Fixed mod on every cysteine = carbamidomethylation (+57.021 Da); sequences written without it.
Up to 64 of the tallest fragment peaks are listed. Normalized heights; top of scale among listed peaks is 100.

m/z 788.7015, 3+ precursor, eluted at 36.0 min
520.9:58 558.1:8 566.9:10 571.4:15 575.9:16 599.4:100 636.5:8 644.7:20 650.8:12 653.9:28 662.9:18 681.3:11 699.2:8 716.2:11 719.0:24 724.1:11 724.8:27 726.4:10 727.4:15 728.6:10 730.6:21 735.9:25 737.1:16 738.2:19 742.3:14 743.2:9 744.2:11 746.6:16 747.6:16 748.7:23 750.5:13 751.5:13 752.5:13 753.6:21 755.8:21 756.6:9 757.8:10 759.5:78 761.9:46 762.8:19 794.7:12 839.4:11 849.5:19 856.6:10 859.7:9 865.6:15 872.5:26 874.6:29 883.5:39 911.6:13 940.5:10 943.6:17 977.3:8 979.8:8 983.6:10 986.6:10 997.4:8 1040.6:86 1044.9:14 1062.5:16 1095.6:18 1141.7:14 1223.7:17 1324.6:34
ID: SSPVNN[+0.9840]HSSPSQTPALCPPETR (prob. 0.80); else SSPVN[+0.9840]NHSSPSQTPALCPPETR (prob. 0.15)
Protein match: Centrosomal protein of 170 kDa (Cep170, Q6A065) | Position in protein: 1521-1542 | Species: Mus musculus
Ion assignments (best match):
| m/z | ion |
|---|---|
| 599.4 | y5+ |
| 759.5 | y6+ +C |
| 872.5 | y7+ +L |
| 943.6 | y8+ +A |
| 1040.6 | y9+ +P |
| 520.9 | y9++ |
| 1141.7 | y10+ +T |
| 571.4 | y10++ |
| 727.4 | y13++ +PSQ |
| 940.5 | y17++ |
| 997.4 | y18++ +N |
| 1223.7 | b12+ |
| 1324.6 | b13+ +T |
| 662.9 | b13++ |

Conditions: Species in the dataset: Mus musculus and Rattus norvegicus. Experimental condition: material: brain membrane fraction; treatment: affinity purification with anti-GBRG2; method: Orbitrap Elite, CID top10. Proteins were proteolysed with trypsin. The fragment scans are low resolution (about ±0.5 m/z).